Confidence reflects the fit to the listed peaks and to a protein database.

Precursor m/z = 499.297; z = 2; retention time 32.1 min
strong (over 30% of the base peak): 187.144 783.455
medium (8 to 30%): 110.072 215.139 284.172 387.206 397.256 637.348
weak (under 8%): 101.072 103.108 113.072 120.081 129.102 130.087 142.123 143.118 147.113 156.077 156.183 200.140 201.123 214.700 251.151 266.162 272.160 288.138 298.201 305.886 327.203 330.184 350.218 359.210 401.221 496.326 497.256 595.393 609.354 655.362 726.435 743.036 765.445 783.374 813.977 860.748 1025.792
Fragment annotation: 110.072 imm(H) | 129.102 y1-H2O | 130.087 y1-NH3 | 147.113 y1 | 187.144 a2 | 215.139 b2 | 251.151 internal IH | 266.162 y2-H2O | 272.160 b3 | 284.172 y2 | 288.138 internal GMV | 298.201 y5++ | 330.184 internal MVV | 350.218 internal VIH | 387.206 internal GMVV | 397.256 y3 | 401.221 internal IGMV | 496.326 y4 | 595.393 y5 | 726.435 y6 | 783.455 y7
Putative peptide: TIGMVVIHK (prob. 99%)
PTMs: none; Molecular formula: C45H80N12O11S; Protein: N(4)-(beta-N-acetylglucosaminyl)-L-asparaginase (AGA, P20933); Residues: 206-214; Order not fixed by the main ion series: T1-I2

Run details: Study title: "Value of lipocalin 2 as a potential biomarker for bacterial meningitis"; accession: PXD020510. Organism: Homo sapiens. CSF (50 uL) digested with heat-stable immobilized trypsin (SMART digest), desalted on SOLAu plates; label-free nanoUHPLC-MS/MS on Q Exactive HF, 60 min gradient, top-12 HCD DDA; pooled QC injected every 10 samples. Recorded for this sample: material: cerebrospinal fluid. Protease: trypsin. The instrument used was Q Exactive HF.